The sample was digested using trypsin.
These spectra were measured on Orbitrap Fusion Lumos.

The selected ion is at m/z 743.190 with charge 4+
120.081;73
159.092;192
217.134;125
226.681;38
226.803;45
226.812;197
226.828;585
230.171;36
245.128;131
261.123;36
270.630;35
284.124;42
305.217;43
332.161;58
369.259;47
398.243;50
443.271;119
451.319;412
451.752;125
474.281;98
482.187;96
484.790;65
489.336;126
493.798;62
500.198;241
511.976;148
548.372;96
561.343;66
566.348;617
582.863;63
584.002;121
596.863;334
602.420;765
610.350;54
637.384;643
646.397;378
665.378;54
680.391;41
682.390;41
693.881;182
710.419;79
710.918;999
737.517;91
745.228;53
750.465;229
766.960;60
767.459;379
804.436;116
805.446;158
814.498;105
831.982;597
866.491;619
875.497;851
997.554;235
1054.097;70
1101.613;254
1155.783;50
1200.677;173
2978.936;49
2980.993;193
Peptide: [+304.2071]-K[+304.2071]PETGAVELESPFILLADK[+304.2071]
Probability correct: 0.99
Elemental formula: C118[13C]21H228N24[15N]6O39
Monoisotopic mass: 2968.7307 Da
Matched intensity: 58%
Bonds covered: 14 of 18
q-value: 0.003
Observed mass: 2968.731 Da
Peptide ends: one end was not made by the enzyme
Residues whose order the peaks leave open: P2-G5, P12-F13
Assignments:
mz,ion
120.081,immonium F
217.134,int PF-28
245.128,int PF
305.217,whole tag
332.161,int SPF
369.259,b1^2
451.319,y1
561.343,b5^2
566.348,y2
596.863,b6^2
637.384,y3
646.397,b7^2
710.918,b8^2
737.517,b1
750.465,y4
767.459,b9^2
831.982,b10^2
866.491,b11-18^2
875.497,b11^2
997.554,b13^2
1054.097,b14^2